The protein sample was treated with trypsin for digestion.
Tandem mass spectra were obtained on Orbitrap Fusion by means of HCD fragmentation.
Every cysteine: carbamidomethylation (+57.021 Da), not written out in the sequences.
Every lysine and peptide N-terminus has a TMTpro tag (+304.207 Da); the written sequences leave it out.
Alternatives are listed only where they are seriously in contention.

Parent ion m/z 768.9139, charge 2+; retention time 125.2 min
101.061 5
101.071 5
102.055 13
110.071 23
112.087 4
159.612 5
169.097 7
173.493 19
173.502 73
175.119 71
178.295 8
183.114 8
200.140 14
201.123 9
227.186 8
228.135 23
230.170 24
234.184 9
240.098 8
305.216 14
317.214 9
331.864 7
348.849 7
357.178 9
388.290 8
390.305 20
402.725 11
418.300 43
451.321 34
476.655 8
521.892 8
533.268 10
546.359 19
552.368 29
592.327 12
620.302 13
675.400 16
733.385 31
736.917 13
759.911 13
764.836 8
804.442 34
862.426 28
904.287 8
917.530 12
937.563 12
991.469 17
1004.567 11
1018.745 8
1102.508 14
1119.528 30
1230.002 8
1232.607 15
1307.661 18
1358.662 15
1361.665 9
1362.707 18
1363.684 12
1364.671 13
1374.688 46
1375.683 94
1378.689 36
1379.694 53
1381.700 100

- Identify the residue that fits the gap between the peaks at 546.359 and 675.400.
  That is a gap of 129.041, so it matches glutamate (E) (residue mass 129.043).

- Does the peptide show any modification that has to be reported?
  No.

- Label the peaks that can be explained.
  101.07 = imm. Q, 102.06 = imm. E, 112.09 = imm. R-NH3, 175.12 = y1, 305.22 = cleaved tag, 390.31 = a1, 418.30 = b1, 533.27 = y5, 546.36 = b2, 620.30 = y6, 675.40 = b3, 733.39 = y7, 759.91 = p-H2O++, 804.44 = b4, 862.43 = y8, 917.53 = b5, 991.47 = y9, 1004.57 = b6, 1102.51 = y10-NH3, 1119.53 = y10, 1362.71 = b10

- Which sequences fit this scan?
  LQEELSAATDR, very high, 99%